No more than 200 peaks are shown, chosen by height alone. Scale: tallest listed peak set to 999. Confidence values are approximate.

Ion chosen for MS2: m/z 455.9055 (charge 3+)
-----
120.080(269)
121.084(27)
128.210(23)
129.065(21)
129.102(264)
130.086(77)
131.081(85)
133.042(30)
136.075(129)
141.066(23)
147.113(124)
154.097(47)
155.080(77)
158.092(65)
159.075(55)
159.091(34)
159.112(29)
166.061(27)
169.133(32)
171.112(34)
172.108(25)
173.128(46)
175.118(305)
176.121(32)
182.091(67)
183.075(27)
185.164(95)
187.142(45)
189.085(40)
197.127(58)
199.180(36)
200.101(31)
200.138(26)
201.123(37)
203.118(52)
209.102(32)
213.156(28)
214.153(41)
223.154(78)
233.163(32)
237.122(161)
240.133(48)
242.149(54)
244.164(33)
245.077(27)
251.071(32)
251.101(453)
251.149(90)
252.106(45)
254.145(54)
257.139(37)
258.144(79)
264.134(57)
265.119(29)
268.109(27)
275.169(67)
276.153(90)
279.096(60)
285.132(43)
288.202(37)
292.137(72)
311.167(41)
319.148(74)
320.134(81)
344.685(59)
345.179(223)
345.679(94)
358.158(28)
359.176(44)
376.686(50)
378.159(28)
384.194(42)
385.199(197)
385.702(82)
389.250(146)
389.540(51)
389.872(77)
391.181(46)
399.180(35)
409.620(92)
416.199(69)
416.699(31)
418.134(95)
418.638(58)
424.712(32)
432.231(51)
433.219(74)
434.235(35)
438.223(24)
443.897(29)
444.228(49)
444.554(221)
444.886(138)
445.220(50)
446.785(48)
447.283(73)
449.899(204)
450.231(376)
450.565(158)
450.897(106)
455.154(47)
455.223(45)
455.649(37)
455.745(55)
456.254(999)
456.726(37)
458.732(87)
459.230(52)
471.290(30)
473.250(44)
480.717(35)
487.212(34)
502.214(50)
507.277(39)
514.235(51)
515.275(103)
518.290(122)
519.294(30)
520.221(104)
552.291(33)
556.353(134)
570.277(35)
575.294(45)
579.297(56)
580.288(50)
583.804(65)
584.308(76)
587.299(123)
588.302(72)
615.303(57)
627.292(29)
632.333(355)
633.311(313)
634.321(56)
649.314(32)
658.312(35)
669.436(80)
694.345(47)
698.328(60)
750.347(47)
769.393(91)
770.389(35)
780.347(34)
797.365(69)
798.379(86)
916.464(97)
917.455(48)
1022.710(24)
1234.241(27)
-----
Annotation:
- imm. F, 120.080
- imm. F 13C, 121.084
- y1-NH3, 158.092
- a2, 172.108
- y1, 175.118
- y1 13C, 176.121
- b2-H2O, 182.091
- b2-NH3, 183.075
- b2, 200.101
- y2, 288.202
- b3-H2O, 319.148
- b3-NH3, 320.134
- b6-NH3++, 359.176
- y6-NH3++, 376.686
- y6++, 385.199
- y6++ 13C, 385.702
- y3, 389.250
- y9+++, 389.540
- b7-NH3++, 416.199
- b7-NH3++ 13C, 416.699
- b7++, 424.712
- b4-H2O, 432.231
- b4-NH3, 433.219
- precursor-H2O+++, 449.899
- precursor-NH3+++, 450.231
- precursor-NH3+++ 13C, 450.565
- precursor-NH3+++ 13C2, 450.897
- y7++, 458.732
- y7++ 13C, 459.230
- b8-NH3++, 480.717
- y8++, 515.275
- y4, 518.290
- y4 13C, 519.294
- y9-NH3++, 575.294
- b5-H2O, 579.297
- b5-NH3, 580.288
- y9++, 583.804
- y9++ 13C, 584.308
- y5-NH3, 615.303
- y5, 632.333
- y6, 769.393
- y7, 916.464
Ranking:
- QAHLFHNETIR (confidence 0.99)
Molecular formula: C60H92N20O17 | Calculated mass: 1364.6949 Da | Error: -0.2 ppm | Bonds covered: 9 of 10 | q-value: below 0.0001 | Protein: Gamma tubulin complex component protein N-terminal domain-containing protein (gip-1, Q8ITY3) | Protein positions: 93-103 | Neutral mass: 1364.695 Da | Order not shown by the fragments: Q1-A2

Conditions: Sample source (organism): Caenorhabditis elegans. Embryo extracts incubated with GFP-Trap beads, washed, boiled in SDS buffer, SDS-PAGE and in-gel digestion; nanoLC (C18, 73-min gradient) on Orbitrap Exploris 480 with FAIMS Pro (CV -45/-65), DDA, label-free quantification. Recorded for this sample: material: embryos; treatment: heat stress (26 °C); extract: GFP-Trap immunoprecipitation. Digestion of the proteins employed trypsin. The peptide ions were fragmented by HCD; the mass spectrometer was Orbitrap Exploris 480.